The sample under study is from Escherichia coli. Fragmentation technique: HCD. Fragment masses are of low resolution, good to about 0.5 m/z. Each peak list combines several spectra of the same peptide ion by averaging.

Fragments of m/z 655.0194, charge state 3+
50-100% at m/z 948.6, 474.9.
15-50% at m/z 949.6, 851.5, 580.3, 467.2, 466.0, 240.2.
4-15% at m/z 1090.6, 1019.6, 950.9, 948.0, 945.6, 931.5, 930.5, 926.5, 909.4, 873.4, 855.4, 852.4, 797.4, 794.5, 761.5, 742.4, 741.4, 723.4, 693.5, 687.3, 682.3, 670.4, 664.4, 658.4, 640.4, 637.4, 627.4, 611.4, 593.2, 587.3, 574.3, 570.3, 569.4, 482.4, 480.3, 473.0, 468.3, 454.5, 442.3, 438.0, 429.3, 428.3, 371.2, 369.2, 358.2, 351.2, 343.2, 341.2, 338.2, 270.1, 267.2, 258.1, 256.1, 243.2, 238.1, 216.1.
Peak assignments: 580.3 is y5; 693.5 is y6; 794.5 is y7; 851.5 is y8; 948.6 is y9; 474.9 is y9++; 1019.6 is y10; 1090.6 is y11; 258.1 is b3; 371.2 is b4; 587.3 is b6; 658.4 is b7; 873.4 is b9; 243.2 is y2-H2O; 930.5 is y9-H2O; 240.2 is b3-H2O; 569.4 is b6-H2O; 640.4 is b7-H2O; 741.4 is b8-H2O; 855.4 is b9-H2O; 926.5 is b10-H2O; 343.2 is a4; 852.4 is y8 13C; 949.6 is y9 13C
Sequence: ASVIDTATNAAPGTIL(+6.02)EANK 0.99
Modified residues: a heavy SILAC label on L16; Theoretical neutral mass: 1962.0365 Da; Explained intensity: 60%; Backbone bonds with an ion: 11 of 19; Source protein: Methionyl-tRNA formyltransferase (fmt, P23882); Protein's organism: Escherichia coli; Order not shown by the fragments: A1-V3, D5-T6, T8-N9, L16-K20